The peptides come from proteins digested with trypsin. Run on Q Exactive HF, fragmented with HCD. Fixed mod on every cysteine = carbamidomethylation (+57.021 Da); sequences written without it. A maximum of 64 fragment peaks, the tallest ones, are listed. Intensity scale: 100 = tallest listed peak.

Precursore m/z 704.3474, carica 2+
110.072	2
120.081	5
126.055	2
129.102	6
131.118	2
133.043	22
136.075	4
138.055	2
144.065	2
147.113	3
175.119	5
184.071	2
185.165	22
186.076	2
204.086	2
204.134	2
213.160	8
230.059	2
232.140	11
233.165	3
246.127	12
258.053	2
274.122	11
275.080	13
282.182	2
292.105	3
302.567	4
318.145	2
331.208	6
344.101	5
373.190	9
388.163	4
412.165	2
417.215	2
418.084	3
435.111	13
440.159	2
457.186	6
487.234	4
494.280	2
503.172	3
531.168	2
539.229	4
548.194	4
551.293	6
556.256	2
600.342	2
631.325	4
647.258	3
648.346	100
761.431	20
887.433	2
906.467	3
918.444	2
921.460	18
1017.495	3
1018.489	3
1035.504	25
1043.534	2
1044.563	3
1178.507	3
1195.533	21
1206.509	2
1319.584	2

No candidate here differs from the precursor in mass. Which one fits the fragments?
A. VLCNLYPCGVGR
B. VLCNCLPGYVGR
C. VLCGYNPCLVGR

VLCNCLPGYVGR, labeled B. b and y ions matched: 9 for A, 13 for B and 7 for C.

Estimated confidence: 0.99
Annotation: 133.043 -> C(cam) immonium | 136.075 -> Y immonium | 175.119 -> y1 | 185.165 -> a2 | 213.160 -> b2 | 232.140 -> y2 | 246.127 -> internal LC-CO | 274.122 -> internal LC | 275.080 -> internal CN | 318.145 -> internal PGY | 331.208 -> y3 | 373.190 -> b3 | 388.163 -> internal LCN | 417.215 -> internal PGYV | 435.111 -> internal CNC | 487.234 -> b4 | 548.194 -> internal LCNC | 551.293 -> y5 | 631.325 -> y6-NH3 | 647.258 -> b5 | 648.346 -> y6 | 761.431 -> y7 | 921.460 -> y8 | 1035.504 -> y9 | 1178.507 -> y10-NH3 | 1195.533 -> y10